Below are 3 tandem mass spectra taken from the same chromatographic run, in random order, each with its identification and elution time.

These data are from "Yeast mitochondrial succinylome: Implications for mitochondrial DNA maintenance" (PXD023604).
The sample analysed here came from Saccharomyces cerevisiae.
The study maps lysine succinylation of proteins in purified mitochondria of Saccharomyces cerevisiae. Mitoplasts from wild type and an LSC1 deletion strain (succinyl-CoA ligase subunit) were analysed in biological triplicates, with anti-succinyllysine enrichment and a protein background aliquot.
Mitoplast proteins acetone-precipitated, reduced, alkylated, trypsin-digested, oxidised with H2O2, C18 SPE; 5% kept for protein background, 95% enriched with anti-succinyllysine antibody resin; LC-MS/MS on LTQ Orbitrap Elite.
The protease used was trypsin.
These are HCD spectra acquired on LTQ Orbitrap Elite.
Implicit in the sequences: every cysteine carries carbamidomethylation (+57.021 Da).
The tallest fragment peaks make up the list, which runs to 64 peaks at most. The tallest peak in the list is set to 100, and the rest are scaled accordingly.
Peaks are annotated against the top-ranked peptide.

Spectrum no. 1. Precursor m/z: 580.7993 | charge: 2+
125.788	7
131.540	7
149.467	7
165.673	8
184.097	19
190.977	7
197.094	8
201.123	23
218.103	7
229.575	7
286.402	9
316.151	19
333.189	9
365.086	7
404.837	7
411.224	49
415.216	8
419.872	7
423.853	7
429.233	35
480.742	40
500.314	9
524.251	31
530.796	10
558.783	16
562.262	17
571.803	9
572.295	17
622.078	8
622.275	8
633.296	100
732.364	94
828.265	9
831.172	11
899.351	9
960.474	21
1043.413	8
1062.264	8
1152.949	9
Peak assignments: y3+ = 333.19; y5+ = 562.26; y6+ = 633.30; y7+ = 732.36; y8+ = 960.47; y8++ = 480.74; y9++ = 524.25; b2+ = 201.12; b3+ = 429.23; b3-H2O+ = 411.22; int(SK[+100.0160]) = 316.15
Best match: LSK[+100.0160]VANDTGR
Confidence: almost certain, 99%
RT: 52.8 min

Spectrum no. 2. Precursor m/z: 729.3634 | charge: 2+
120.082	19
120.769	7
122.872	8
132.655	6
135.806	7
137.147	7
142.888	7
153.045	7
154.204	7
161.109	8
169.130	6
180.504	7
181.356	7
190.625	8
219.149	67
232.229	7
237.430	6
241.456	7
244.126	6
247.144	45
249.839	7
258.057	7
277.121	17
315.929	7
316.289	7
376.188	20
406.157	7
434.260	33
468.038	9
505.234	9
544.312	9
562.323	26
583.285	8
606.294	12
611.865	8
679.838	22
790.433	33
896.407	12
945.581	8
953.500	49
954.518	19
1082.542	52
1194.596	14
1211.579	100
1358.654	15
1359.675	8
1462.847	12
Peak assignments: y4+ = 434.26; y5+ = 562.32; y6+ = 790.43; y7+ = 953.50; y8+ = 1082.54; y9+ = 1211.58; y9++ = 606.29; y10+ = 1358.65; y10++ = 679.84; b2+ = 247.14; b3+ = 376.19; b4+ = 505.23; b6+ = 896.41; y5-H2O+ = 544.31; a2+ = 219.15; int(FE) = 277.12; imm(F) = 120.08
Best match: VFEEYK[+100.0160]QSSLK
Confidence: almost certain, 99%
RT: 94.8 min

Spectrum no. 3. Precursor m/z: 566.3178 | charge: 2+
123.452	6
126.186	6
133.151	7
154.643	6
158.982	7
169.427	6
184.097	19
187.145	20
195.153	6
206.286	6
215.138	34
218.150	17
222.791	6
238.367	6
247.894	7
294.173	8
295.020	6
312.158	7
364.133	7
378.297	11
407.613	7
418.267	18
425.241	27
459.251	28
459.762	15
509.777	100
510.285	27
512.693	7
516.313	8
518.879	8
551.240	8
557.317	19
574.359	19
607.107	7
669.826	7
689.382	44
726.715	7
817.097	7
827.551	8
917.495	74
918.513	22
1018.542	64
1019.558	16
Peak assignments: y2+ = 218.15; y4+ = 418.27; y6+ = 574.36; y7+ = 689.38; y8+ = 917.50; y8++ = 459.25; y9+ = 1018.54; y9++ = 509.78; b2+ = 215.14; b3-H2O+ = 425.24; a2+ = 187.15; prec-H2O++ = 557.32
Best match: ITK[+100.0160]DGVTVAK
Confidence: almost certain, 99%
RT: 76.5 min